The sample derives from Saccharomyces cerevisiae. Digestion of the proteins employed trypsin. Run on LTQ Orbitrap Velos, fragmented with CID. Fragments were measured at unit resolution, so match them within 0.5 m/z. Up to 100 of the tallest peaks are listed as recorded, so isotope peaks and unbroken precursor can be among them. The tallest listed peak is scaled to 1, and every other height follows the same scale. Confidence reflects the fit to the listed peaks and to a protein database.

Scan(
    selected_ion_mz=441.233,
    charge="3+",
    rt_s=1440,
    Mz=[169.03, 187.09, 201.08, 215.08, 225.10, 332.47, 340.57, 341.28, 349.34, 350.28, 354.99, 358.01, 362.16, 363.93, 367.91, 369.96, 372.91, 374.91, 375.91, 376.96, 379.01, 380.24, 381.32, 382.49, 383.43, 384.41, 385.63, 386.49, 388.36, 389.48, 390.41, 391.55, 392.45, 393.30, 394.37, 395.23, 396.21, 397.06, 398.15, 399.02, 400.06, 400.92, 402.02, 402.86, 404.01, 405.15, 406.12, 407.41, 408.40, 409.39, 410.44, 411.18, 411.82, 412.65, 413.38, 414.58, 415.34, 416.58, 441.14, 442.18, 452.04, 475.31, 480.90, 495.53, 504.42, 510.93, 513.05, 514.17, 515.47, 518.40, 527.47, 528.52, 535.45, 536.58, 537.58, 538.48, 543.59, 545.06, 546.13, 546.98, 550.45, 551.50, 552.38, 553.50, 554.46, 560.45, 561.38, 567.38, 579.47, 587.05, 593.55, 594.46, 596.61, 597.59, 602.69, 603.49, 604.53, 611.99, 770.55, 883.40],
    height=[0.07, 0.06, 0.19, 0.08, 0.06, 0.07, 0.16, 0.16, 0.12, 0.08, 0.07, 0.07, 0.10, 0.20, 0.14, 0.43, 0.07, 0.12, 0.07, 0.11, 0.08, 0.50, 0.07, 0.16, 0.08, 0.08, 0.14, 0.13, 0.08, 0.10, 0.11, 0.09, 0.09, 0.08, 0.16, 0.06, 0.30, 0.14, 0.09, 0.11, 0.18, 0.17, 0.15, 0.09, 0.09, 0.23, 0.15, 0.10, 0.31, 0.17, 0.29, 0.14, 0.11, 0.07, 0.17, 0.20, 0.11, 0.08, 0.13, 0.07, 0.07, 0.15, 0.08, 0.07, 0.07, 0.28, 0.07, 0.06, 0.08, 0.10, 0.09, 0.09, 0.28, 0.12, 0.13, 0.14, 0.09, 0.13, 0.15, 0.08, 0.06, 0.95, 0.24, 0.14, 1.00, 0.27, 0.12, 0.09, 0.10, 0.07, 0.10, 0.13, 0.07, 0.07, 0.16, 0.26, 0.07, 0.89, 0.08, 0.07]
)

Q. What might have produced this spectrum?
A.
  VDSHLGTHLNTK	99%

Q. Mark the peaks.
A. 187.09 a2 | 215.08 b2 | 362.16 y3 | 369.96 y10+++ | 385.63 y7++ | 408.40 y11+++ | 475.31 y4 | 480.90 b9++ | 510.93 y9++ | 554.46 y10++ | 611.99 y11++ | 770.55 y7 | 883.40 y8

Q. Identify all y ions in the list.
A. y3, y4, y7, y8, y9, y10 and y11.

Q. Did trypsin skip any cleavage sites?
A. Missed sites: 0.

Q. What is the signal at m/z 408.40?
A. The ion observed at m/z 408.40 is y11+++. It represents the last 11 residues (DSHLGTHLNTK), charge 3+.

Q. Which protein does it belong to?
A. Inositolphosphotransferase 1 (IPT1, P38954), residues 271 to 282.